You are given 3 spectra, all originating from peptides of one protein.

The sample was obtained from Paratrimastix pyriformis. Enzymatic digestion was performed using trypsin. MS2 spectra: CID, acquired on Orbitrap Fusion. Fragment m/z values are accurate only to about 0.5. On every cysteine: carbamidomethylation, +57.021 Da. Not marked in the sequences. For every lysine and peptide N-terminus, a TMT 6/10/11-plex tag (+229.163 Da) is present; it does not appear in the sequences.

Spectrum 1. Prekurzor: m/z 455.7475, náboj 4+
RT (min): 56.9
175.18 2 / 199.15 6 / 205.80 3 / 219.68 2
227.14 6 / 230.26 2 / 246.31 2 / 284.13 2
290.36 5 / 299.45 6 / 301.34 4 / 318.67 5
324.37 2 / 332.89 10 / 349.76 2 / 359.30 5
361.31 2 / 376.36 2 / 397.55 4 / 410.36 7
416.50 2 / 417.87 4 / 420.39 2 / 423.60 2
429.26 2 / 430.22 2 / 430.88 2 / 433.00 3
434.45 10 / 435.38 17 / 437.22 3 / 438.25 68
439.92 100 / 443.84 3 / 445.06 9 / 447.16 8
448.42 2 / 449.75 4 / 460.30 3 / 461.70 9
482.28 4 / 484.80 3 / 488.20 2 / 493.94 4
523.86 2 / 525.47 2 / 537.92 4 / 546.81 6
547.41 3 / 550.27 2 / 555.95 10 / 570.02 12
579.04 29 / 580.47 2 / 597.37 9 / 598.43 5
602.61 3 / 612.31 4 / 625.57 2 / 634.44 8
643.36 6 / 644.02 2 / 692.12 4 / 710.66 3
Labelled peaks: y1 +R = 175.18 | y2 +A = 246.31 | y3 +I = 359.30 | y4 +T = 460.30 | y5 +H = 597.37 | y8 2+ +EM[Oxidation]I = 493.94 | y10 2+ +GI = 579.04 | y11 2+ +E = 643.36 | y12 3+ +P = 461.70 | b1 +A = 301.34 | b2 +H = 438.25 | b4 2+ +PE = 332.89 | b8 2+ = 555.95 | y10-H2O 2+ = 570.02 | a2 = 410.36
Ranking:
#1 AHPEGIEM[Oxidation]IHTIAR [high]

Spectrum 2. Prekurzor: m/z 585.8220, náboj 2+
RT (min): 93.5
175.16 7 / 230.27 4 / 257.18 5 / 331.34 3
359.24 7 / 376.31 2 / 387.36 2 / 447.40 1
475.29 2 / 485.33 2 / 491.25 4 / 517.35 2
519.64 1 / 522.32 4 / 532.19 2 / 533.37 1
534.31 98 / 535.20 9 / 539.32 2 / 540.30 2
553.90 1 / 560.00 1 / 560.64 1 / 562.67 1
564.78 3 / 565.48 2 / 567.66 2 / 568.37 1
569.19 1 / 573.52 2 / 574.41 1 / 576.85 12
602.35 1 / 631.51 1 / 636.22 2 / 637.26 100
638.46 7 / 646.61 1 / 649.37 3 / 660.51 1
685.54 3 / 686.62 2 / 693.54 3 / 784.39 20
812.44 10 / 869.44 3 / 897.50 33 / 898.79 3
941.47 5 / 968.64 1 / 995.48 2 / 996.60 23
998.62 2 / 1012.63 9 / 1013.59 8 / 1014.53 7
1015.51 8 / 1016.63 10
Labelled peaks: y1 +R = 175.16 | y4 +FIV = 534.31 | y5 +D = 649.37 | y6 +Y = 812.44 | b1 +E = 359.24 | b2 +Y = 522.32 | b3 +D = 637.26 | b4 +F = 784.39 | b5 +I = 897.50 | b6 +V = 996.60 | y2-NH3 = 257.18 | y4-NH3 = 517.35 | a1 = 331.34 | a5 = 869.44 | precursor-H2O 2+ = 576.85 | y4 M+1 = 535.20 | b3 M+1 = 638.46
Ranking:
#1 EYDFIVR [high]

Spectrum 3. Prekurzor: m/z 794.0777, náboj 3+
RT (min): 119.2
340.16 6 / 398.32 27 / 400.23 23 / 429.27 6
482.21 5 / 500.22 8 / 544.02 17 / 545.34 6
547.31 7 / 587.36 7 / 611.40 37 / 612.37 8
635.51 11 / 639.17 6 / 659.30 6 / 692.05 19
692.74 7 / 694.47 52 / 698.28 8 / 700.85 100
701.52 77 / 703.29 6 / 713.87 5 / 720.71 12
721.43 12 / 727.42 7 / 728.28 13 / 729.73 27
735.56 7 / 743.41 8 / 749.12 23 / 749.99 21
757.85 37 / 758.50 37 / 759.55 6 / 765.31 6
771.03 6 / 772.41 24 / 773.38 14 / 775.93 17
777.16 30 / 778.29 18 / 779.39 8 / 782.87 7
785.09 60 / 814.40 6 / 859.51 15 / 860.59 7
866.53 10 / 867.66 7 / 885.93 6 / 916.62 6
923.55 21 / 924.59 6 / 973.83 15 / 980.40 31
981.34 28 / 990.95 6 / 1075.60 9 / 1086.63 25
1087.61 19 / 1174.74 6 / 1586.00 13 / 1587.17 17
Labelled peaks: y4 = 400.23 | y6 +PN = 611.40 | y7 +S = 698.28 | y8 2+ +P = 398.32 | y9 +A = 866.53 | y10 +G = 923.55 | y11 +G = 980.40 | y12 2+ +L = 547.31 | b2 +WE = 545.34 | b3 +N = 659.30 | b4 +L = 772.41 | b5 +S = 859.51 | b6 +G = 916.62 | b8 +GL = 1086.63 | b8 2+ = 544.02 | b9 2+ +S = 587.36 | b11 2+ +NL = 700.85 | b12 2+ +G = 729.73 | b13 2+ +G = 757.85 | b14 +A = 1586.00 | b18 2+ = 990.95 | b11-H2O 2+ = 692.05 | b12-H2O 2+ = 720.71 | b13-H2O 2+ = 749.12 | y6 M+1 = 612.37 | b4 M+1 = 773.38 | b5 M+1 = 860.59 | y9 M+1 = 867.66 | y10 M+1 = 924.59 | b8 M+1 = 1087.61
Ranking:
#1 WENLSGGLSNLGGAPSPNPAGR [high]

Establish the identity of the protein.
V-type proton ATPase subunit H (PAPYR_4911, A0ABQ8UIR4).

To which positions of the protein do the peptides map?
EYDFIVR (48-54), AHPEGIEMIHTIAR (97-110), WENLSGGLSNLGGAPSPNPAGR (436-457).

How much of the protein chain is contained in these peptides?
That is 43 of 478 residues, so 9%.